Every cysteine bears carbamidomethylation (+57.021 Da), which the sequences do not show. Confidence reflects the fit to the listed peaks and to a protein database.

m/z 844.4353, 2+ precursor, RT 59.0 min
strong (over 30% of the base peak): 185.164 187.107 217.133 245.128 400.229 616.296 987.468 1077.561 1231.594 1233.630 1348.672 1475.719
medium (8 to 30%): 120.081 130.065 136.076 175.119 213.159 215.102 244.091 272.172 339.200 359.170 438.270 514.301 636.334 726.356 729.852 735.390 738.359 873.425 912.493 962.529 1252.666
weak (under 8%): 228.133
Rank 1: VIPFPFNFYYPQR
Match probability: 0.99
PTMs: none
Calculated mass: 1686.8558 Da
Error: +0.1 ppm
Backbone bonds with an ion: 7 of 12
Protein: Metaxin (NEZAVI_LOCUS13732, A0A9P0HQB6)
Order not shown by the fragments: V1-I2, P3-F4, P5-F6, P11-Q12
Fragment ions: 1231.594: y9; 217.133: internal PF-CO; 245.128: internal PF; 616.296: y9++; 1475.719: y11; 400.229: y3; 185.164: a2; 987.468: y7; 726.356: y5; 738.359: y11++; 136.076: imm(Y); 873.425: y6; 120.081: imm(F); 213.159: b2; 175.119: y1; 729.852: y11-NH3++; 359.170: internal PFN

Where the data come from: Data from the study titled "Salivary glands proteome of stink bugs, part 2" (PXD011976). Biological source: Nezara viridula. Sample details: material: salivary glands; sex and stage: mature female; extract: soluble protein extract, trypsin digest. Enzyme used for proteolysis: trypsin. What were the spectra measured on? Q Exactive Plus.